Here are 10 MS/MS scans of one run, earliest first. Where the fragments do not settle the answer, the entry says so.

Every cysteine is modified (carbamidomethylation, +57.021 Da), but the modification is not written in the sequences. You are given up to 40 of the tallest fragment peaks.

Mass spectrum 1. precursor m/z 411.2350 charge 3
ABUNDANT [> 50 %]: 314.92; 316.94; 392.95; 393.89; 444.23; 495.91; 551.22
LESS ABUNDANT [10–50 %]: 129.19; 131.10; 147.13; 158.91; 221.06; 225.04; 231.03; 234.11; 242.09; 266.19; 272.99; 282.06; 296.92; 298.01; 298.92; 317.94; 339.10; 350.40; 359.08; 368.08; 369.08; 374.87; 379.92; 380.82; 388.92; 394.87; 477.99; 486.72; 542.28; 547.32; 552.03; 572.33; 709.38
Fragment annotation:
y1: 147.13
b6 3+: 221.06
b2-NH3: 225.04
y2: 234.11
b2: 242.09
b3-NH3: 282.06
b4-NH3: 369.08
y4: 444.23
y9 2+: 495.91
y5: 572.33
y6: 709.38
Rank 1: LQGSHHKPLSK (very strong)
Error: -0.1 ppm | Bonds covered: 6 of 10 | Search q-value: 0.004 | Protein match: Prosaposin receptor GPR37 (GPR37, O15354) | Stretches of unproven order: L1-Q2, G3-H5, P8-L9

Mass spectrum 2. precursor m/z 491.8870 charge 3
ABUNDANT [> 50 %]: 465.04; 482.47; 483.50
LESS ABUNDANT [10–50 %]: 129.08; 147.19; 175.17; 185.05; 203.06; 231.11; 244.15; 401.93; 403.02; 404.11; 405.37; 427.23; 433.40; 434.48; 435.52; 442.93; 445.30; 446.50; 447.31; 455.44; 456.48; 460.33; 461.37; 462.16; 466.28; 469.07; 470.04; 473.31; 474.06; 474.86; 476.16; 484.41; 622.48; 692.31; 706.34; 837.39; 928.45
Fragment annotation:
y1-H2O: 129.08
y1: 147.19
a2: 203.06
b2: 231.11
y2: 244.15
a4: 404.11
y9 2+: 465.04
y12 2+: 622.48
y9: 928.45
Rank 1: DDNSNPGGKTDEPK (strong)
Error: +0.8 ppm | Bonds covered: 4 of 13 | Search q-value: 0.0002 | Protein match: Secretogranin-3 (SCG3, Q8WXD2) | Stretches of unproven order: N3-N5, P6-E12

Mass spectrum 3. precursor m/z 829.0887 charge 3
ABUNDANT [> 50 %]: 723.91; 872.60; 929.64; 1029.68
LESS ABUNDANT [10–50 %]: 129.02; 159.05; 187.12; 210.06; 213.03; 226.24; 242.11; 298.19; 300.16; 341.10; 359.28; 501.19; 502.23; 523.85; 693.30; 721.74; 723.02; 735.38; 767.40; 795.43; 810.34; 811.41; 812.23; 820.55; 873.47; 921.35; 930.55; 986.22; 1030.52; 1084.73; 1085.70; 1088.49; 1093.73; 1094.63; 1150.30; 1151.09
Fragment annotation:
y1-H2O: 129.02
a2: 159.05
b2: 187.12
b3: 300.16
y3: 359.28
y12 2+: 723.91
y20 3+: 767.40
y7: 795.43
y15 2+: 872.60
y16 2+: 929.64
y17 2+: 986.22
y18 2+: 1029.68
y9: 1084.73
y9 iso1: 1085.70
y19 2+: 1093.73
y20 2+: 1150.30
Rank 1: SVLQSINPAEPHKECPNPKPDK (strong)
Error: +0.5 ppm | Bonds covered: 10 of 21 | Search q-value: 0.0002 | Protein match: Semaphorin-7A (SEMA7A, O75326) | Stretches of unproven order: S1-V2, P8-E10, P11-K13, E14-C15, P16-K19, P20-K22

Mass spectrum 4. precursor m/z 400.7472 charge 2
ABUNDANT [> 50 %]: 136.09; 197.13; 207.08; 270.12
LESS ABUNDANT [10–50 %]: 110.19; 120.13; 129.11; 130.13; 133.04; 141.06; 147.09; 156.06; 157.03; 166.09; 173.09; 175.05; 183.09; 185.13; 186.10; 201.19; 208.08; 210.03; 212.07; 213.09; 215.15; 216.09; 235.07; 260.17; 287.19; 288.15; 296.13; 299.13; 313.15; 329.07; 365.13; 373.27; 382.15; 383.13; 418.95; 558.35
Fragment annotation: none made
Rank 1: none found

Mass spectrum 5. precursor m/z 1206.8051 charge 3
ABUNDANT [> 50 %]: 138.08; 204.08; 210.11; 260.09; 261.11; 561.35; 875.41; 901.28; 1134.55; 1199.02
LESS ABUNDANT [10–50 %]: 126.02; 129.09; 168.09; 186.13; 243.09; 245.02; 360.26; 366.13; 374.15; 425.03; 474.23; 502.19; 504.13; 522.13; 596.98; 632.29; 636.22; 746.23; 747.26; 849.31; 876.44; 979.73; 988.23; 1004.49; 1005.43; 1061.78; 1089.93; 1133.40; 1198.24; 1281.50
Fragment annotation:
y1-H2O: 129.09
b2-NH3 or y2-H2O: 243.09
b2: 260.09
y2: 261.11
y3: 360.26
y4: 474.23
b4: 504.13
y5: 561.35
y6: 632.29
y7: 746.23
y8: 875.41
y8 iso1: 876.44
y9: 1004.49
y9 iso1: 1005.43
y10: 1133.40
Rank 1: MQEDEFDQGNQEQEDNSNAEM[Oxidation]EEENASNVNK (strong)
Error: +0.6 ppm | Bonds covered: 11 of 30 | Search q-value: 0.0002 | Protein match: SPARC-like protein 1 (SPARCL1, Q14515) | Stretches of unproven order: M1-Q2, E3-D4, E5-M21, N30-K31

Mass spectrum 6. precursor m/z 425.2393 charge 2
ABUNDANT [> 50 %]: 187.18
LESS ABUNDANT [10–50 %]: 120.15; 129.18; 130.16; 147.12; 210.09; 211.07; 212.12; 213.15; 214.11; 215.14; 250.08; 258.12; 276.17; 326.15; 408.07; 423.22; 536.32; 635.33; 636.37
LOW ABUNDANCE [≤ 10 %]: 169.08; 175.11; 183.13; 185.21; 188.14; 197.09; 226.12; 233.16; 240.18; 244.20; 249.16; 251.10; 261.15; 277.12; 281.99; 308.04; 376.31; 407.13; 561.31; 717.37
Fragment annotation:
imm(F): 120.15
y1-H2O: 129.18
y1: 147.12
a2: 187.18
b2-H2O: 197.09
b2: 215.14
y2-H2O: 258.12
y2: 276.17
y3: 423.22
y4: 536.32
y5: 635.33
y5 iso1: 636.37
Rank 1: DVVLFEK (strong)
Error: -0.4 ppm | Bonds covered: 5 of 6 | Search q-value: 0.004 | Stretches of unproven order: D1-V2

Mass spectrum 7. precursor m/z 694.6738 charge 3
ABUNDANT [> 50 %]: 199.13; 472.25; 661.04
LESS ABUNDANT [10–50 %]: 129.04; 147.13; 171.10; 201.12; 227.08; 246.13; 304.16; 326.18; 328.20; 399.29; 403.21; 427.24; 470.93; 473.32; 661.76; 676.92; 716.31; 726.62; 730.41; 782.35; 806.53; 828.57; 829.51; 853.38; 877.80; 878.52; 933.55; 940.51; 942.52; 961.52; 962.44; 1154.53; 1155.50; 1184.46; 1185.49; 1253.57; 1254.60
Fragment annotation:
a2: 201.12
b3: 326.18
a4: 399.29
b4: 427.24
y14 2+: 828.57
b15 2+: 877.80
b11: 1253.57
y10: 1254.60
Rank 1: MPPTCSPGLRRQDWAPGR (weak); alternatively ESQSSDPPALQFRISEYK (very weak)

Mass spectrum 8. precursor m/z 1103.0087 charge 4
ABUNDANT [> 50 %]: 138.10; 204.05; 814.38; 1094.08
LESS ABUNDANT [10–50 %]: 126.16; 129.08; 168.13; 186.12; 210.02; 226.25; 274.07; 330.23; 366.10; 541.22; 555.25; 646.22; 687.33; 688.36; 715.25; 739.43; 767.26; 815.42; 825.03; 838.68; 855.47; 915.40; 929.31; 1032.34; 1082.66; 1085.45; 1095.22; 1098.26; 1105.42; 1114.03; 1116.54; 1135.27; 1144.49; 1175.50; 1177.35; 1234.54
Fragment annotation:
b6-NH3: 541.22
y5: 646.22
b7: 687.33
b8-NH3: 767.26
y7: 814.38
y7 iso1: 815.42
b9: 855.47
y8: 929.31
y20 2+: 1135.27
y10: 1144.49
Rank 1: ASLSAQEPAQEELVAEEDQDPSELNPQTEESQDPAPFLNR (weak)

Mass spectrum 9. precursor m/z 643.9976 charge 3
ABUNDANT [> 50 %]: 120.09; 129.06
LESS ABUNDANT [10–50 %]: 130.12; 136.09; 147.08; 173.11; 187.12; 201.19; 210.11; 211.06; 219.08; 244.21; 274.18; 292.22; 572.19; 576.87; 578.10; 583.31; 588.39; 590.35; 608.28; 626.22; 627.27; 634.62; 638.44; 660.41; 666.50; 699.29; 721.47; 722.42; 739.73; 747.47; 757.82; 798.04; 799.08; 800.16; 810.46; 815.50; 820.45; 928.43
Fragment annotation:
imm(F): 120.09
y2: 274.18
y5 2+: 292.22
y5: 583.31
y8: 810.46
Rank 1: EMQVASDLFVGGIPPDVR (weak)

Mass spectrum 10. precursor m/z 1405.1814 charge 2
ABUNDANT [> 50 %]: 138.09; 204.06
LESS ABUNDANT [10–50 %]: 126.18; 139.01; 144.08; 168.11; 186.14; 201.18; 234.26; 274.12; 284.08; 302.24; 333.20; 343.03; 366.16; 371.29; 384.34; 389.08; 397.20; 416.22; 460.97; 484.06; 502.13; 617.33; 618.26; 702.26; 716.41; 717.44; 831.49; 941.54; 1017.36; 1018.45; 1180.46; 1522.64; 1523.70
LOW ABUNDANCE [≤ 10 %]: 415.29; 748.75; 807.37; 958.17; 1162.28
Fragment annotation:
b2: 201.18
y2: 234.26
a3: 274.12
b3-H2O: 284.08
b3: 302.24
y3: 333.20
b4-H2O: 397.20
b4: 415.29
b5: 502.13
y6: 617.33
y6 iso1: 618.26
y7: 716.41
y7 iso1: 717.44
y8: 831.49
y9: 1017.36
y10: 1180.46
y13: 1522.64
Rank 1: SITLSCSVAGDPVPNMYWDVGNLVSK (strong)
Error: +0.7 ppm | Bonds covered: 12 of 25 | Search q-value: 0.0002 | Protein match: BDNF/NT-3 growth factors receptor (NTRK2, Q16620) | Stretches of unproven order: S1-I2, C6-V13, P14-M16, G21-L23, S25-K26

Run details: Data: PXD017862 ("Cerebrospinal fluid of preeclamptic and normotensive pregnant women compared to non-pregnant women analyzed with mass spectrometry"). Biological source: Homo sapiens. Protein cleavage by trypsin. The instrument in this experiment was Orbitrap Fusion Lumos. The fragment scans are low resolution (about ±0.5 m/z).